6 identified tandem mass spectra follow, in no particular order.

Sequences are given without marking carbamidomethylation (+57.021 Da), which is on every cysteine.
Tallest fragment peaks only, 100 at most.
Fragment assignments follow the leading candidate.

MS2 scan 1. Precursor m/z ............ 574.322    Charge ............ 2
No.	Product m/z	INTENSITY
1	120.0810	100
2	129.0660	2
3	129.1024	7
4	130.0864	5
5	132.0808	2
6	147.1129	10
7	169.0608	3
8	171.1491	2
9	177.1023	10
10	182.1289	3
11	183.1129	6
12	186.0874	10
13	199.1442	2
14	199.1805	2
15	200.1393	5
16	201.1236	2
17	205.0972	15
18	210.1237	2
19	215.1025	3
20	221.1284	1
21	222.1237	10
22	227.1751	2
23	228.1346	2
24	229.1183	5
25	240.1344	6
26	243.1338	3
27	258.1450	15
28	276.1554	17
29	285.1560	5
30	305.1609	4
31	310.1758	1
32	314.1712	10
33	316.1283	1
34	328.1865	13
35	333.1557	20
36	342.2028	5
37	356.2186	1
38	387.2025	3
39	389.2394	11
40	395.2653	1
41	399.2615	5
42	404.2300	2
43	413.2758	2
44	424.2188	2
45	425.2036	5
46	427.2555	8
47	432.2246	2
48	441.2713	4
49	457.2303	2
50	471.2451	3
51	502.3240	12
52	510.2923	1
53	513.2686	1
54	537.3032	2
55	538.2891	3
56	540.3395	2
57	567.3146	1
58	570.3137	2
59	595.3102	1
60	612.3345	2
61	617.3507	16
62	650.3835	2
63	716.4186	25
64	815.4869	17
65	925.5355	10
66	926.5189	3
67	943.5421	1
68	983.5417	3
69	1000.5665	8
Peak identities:
120.0810 F immonium
129.1024 y1-H2O
130.0864 y1-NH3
147.1129 y1
171.1491 internal VV-CO
177.1023 a2
186.0874 internal GQ
199.1442 internal VV
199.1805 internal LI-CO
200.1393 internal QV-CO
201.1236 internal DL-CO
205.0972 b2
215.1025 internal VD
227.1751 internal LI
228.1346 internal QV
229.1183 internal DL
243.1338 internal IE
258.1450 y2-H2O
276.1554 y2
285.1560 internal GQV
305.1609 a3
314.1712 internal VVD
316.1283 b3-NH3
328.1865 internal VDL
333.1557 b3
342.2028 internal DLI
356.2186 internal LIE
389.2394 y3
404.2300 a4
427.2555 internal VVDL
432.2246 b4
441.2713 internal VDLI
471.2451 internal DLIE
502.3240 y4
617.3507 y5
716.4186 y6
815.4869 y7
925.5355 y8-H2O
926.5189 y8-NH3
943.5421 y8
983.5417 y9-NH3
1000.5665 y9
Match: FGQVVDLIEK, confident, 99%
Theoretical neutral mass: 1146.6285 Da
Matched intensity: 85%
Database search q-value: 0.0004
Order not shown by the fragments: none

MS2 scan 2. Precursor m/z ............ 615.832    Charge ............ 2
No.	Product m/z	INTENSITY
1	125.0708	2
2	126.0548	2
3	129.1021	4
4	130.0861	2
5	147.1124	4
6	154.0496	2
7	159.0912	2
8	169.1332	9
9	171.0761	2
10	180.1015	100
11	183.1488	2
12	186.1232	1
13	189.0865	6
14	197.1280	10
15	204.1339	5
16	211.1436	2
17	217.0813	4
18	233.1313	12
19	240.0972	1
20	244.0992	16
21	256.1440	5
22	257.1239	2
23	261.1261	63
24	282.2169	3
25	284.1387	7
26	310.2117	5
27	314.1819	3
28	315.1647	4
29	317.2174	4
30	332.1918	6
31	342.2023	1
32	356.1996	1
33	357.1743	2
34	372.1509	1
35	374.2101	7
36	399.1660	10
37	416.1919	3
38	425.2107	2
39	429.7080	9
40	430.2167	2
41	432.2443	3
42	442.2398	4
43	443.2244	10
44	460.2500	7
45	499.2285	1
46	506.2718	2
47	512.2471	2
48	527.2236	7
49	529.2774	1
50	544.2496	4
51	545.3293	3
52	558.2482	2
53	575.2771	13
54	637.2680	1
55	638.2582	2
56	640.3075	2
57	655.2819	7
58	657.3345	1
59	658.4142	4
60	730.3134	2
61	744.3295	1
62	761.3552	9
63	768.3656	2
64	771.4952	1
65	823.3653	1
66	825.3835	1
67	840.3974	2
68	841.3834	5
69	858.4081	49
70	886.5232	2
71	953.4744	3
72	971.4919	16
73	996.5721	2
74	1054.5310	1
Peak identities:
129.1021 y1-H2O
130.0861 y1-NH3
147.1124 y1
189.0865 a2
217.0813 b2
317.2174 y3
432.2443 y4
545.3293 y5
658.4142 y6
771.4952 y7
886.5232 y8
996.5721 y9-H2O
Match: SEQDILIDGIK, fairly confident, 90%
Theoretical neutral mass: 1229.6503 Da
Matched intensity: 8%
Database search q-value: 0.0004
Order not shown by the fragments: S1-E2, G9-I10

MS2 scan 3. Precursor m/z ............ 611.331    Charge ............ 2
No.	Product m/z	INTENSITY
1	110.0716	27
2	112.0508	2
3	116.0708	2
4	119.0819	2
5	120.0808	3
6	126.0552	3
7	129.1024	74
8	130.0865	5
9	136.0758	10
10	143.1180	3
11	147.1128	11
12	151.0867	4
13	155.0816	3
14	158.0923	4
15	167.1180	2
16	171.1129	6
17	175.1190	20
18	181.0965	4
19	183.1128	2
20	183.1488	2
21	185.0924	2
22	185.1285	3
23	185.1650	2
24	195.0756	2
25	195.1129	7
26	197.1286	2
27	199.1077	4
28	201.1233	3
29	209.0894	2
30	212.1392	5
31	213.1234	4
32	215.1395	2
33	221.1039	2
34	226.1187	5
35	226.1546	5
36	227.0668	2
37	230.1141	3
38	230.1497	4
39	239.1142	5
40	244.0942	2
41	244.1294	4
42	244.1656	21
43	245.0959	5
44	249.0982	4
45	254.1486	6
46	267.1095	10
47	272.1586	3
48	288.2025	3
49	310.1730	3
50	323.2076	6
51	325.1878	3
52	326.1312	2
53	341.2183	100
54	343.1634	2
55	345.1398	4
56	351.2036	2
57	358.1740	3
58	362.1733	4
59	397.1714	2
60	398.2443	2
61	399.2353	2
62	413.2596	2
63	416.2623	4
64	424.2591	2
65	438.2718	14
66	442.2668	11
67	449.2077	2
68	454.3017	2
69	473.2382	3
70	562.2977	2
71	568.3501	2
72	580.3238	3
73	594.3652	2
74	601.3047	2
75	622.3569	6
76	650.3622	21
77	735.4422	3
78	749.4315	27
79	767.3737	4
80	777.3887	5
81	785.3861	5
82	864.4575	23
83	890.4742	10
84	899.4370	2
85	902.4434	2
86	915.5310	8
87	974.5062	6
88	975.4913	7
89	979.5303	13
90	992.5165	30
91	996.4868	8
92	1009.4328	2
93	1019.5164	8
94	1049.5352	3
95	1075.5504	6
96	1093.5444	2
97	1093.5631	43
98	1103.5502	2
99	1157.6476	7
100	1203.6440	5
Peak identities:
136.0758 Y immonium
158.0923 y1-NH3
175.1190 y1
212.1392 b2-H2O
213.1234 b2-NH3
230.1497 b2
288.2025 y2
343.1634 internal QDV
345.1398 internal TQD
399.2353 y3-NH3
416.2623 y3
473.2382 b4
562.2977 y4-NH3
650.3622 y5
749.4315 y6
864.4575 y7
974.5062 y8-H2O
975.4913 y8-NH3
992.5165 y8
1075.5504 y9-H2O
1093.5631 y9
Match: KTQDVAYQLR, confident, 99%
Theoretical neutral mass: 1220.6513 Da
Matched intensity: 31%
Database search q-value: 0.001
Order not shown by the fragments: A6-Y7

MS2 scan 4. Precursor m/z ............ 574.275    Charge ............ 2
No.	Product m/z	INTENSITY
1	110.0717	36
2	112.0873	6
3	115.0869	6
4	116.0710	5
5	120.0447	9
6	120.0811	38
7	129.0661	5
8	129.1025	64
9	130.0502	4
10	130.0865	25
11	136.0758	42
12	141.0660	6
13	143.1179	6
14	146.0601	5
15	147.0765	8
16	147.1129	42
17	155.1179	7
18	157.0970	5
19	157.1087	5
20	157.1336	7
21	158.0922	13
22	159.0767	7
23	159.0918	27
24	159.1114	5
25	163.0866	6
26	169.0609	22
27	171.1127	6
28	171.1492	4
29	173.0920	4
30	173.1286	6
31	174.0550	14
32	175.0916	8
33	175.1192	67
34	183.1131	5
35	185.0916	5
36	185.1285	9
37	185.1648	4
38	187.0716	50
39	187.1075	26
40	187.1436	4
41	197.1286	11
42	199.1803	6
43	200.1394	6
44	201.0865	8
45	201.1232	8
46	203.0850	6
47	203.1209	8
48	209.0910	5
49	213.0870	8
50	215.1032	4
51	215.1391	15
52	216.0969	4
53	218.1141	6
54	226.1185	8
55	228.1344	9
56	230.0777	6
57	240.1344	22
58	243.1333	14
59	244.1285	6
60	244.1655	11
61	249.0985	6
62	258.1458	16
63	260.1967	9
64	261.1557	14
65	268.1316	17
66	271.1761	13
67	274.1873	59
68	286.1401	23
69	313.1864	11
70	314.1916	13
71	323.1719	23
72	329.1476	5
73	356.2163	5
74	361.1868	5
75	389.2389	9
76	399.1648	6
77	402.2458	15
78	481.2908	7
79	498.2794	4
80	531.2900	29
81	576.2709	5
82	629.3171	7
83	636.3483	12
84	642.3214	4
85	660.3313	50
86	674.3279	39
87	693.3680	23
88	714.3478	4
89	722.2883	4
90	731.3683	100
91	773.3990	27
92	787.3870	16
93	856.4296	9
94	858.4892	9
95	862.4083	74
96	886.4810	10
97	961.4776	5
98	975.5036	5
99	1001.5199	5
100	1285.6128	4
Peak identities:
112.0873 R-NH3 immonium
157.1087 y1-H2O
158.0922 y1-NH3
159.0767 a2
169.0609 b2-H2O
175.1192 y1
187.0716 b2
258.1458 a3
268.1316 b3-H2O
271.1761 y2-NH3
286.1401 b3
402.2458 y3
531.2900 y4
642.3214 y5-H2O
660.3313 y5
714.3478 y6-NH3
731.3683 y6
862.4083 y7
961.4776 y8
Match: EGVMAEENLR, confident, 99%
Theoretical neutral mass: 1146.5339 Da
Matched intensity: 35%
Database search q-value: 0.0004
Order not shown by the fragments: E1-G2, N8-L9

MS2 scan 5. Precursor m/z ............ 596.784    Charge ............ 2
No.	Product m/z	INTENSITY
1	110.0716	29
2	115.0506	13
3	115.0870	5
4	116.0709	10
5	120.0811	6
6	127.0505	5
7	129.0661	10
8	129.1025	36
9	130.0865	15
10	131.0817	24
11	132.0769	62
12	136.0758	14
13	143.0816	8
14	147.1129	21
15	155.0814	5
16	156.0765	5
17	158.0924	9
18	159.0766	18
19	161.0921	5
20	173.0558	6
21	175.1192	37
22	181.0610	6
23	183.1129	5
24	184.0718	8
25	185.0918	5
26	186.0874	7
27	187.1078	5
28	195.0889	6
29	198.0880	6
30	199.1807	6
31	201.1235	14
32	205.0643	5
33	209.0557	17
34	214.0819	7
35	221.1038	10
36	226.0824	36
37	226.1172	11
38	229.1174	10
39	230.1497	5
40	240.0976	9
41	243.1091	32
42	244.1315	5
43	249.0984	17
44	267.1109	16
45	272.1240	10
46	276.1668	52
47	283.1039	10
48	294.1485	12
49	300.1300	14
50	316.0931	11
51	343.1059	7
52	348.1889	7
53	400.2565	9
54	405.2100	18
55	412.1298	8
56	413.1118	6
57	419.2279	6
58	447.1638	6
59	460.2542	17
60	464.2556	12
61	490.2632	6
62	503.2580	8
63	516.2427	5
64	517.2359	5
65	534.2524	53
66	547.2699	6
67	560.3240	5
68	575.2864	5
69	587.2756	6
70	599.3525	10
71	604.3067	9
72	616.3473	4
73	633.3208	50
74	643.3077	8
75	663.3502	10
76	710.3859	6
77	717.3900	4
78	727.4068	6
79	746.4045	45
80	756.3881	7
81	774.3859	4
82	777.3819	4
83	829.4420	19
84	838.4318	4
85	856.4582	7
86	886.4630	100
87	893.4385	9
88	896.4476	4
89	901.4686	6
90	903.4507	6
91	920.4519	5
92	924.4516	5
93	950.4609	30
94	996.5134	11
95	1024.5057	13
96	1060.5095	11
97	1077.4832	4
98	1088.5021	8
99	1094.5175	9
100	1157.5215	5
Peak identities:
158.0924 y1-NH3
175.1192 y1
226.0824 b2-NH3
243.1091 b2
276.1668 y2
283.1039 b3-NH3
300.1300 b3
405.2100 y3
447.1638 b4
516.2427 y4-H2O
534.2524 y4
633.3208 y5
746.4045 y6
829.4420 y7-CH4SO
886.4630 y8-CH4SO
893.4385 y7
950.4609 y8
1060.5095 y9-H2O
Match: NQGM(+15.99)LVEETR, confident, 99%
Theoretical neutral mass: 1191.5554 Da
Matched intensity: 41%
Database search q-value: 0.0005
Order not shown by the fragments: N1-Q2

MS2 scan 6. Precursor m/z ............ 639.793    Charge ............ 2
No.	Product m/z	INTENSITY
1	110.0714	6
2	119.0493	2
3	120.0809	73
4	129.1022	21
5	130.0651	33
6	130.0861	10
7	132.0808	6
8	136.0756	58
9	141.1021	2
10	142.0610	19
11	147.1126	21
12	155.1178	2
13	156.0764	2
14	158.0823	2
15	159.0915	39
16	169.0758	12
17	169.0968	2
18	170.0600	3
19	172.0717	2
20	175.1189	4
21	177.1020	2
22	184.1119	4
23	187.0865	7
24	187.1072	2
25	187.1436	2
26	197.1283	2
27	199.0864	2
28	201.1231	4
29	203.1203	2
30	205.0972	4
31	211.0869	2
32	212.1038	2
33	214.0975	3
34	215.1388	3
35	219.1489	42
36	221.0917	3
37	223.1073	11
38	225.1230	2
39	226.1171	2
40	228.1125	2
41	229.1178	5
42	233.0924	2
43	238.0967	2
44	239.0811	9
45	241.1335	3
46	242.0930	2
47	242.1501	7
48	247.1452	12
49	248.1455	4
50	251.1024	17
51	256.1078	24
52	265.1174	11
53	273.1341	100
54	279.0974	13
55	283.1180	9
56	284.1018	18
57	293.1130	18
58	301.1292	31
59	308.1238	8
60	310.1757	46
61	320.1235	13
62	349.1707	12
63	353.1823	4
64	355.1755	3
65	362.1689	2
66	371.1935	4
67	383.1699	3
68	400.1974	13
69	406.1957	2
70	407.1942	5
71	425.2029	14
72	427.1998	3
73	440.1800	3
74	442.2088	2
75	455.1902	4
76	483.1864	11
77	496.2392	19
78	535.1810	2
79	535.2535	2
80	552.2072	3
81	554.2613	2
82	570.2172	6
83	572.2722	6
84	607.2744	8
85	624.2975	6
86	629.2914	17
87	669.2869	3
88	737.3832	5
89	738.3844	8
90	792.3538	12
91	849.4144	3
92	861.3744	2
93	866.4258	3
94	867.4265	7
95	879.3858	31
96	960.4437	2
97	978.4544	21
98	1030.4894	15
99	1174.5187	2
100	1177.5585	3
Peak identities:
120.0809 F immonium
129.1022 y1-H2O
130.0861 y1-NH3
136.0756 Y immonium
147.1126 y1
159.0915 W immonium
169.0968 internal VS-H2O
177.1020 internal GF-CO
187.1072 internal VS
205.0972 internal GF
221.0917 internal YG
223.1073 internal SY-CO
233.0924 internal SY-H2O
251.1024 internal SY
273.1341 a2
279.0974 internal DY
283.1180 b2-H2O
284.1018 b2-NH3
301.1292 b2
308.1238 internal SYG
310.1757 y2
320.1235 internal GFD
383.1699 b3-NH3
400.1974 b3
407.1942 y3-H2O
425.2029 y3
455.1902 internal SYGF
483.1864 internal YGFD
554.2613 y4-H2O
572.2722 y4
629.2914 y5
792.3538 y6
861.3744 y7-H2O
879.3858 y7
960.4437 y8-H2O
978.4544 y8
Match: NWVSYGFDYK, confident, 99%
Theoretical neutral mass: 1277.5717 Da
Matched intensity: 62%
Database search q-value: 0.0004
Protein match: NADH dehydrogenase [ubiquinone] 1 beta subcomplex subunit 11, mitochondrial (LOC118266694, A0A2H1VIK0)
Residues: 50-59
Order not shown by the fragments: N1-W2

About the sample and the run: Organisms in this study: Spodoptera frugiperda and Trichoplusia ni. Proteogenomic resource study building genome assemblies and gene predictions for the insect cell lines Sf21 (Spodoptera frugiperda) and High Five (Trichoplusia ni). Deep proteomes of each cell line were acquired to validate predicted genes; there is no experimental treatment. Cell pellets lysed by sonication in RapiGest, reduced/alkylated, TCA precipitated, LysC/trypsin digested, HLB desalted, offline high-pH RP fractionation into 10 pooled fractions; nanoLC-MS/MS DDA HCD on Orbitrap Fusion Lumos. Cleavage enzyme: trypsin. Fragment peaks have been charge-reduced to 1+ wherever their charge could be determined.